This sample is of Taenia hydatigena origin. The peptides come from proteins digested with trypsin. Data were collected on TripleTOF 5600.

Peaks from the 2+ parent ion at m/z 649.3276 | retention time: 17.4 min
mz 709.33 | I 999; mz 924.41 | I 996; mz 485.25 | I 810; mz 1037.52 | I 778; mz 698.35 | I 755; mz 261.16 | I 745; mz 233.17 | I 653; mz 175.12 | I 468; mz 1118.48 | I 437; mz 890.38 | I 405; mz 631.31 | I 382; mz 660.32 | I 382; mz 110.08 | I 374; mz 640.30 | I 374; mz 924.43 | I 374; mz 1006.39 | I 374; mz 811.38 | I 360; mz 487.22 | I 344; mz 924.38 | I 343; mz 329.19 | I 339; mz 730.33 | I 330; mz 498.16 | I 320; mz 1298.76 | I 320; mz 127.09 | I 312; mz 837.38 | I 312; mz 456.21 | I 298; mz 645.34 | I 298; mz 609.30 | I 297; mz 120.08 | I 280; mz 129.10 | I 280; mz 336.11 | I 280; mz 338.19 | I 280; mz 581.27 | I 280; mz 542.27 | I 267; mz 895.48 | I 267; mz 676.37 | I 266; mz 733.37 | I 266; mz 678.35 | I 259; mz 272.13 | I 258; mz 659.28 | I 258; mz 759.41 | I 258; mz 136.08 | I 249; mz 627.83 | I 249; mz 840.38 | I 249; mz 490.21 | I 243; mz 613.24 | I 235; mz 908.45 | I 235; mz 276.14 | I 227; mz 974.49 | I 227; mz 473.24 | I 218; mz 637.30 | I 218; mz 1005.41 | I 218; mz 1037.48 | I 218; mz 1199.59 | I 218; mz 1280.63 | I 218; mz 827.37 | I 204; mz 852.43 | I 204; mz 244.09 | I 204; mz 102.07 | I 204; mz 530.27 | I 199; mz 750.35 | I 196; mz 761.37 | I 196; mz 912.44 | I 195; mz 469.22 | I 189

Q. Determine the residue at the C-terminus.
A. R, arginine.

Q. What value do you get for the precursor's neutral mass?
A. Evaluating 2 × (m/z − 1.00728) gives 1296.641 Da.

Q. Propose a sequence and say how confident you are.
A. LFISQGAYENR (prob. 0.99)

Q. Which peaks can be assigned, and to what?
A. 709.33 -> y6, 924.41 -> y8, 1037.52 -> y9, 261.16 -> b2, 233.17 -> a2, 837.38 -> y7, 120.08 -> immonium F, 581.27 -> y4, 272.13 -> y2-NH3, 136.08 -> immonium Y

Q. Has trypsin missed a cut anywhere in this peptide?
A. None were missed.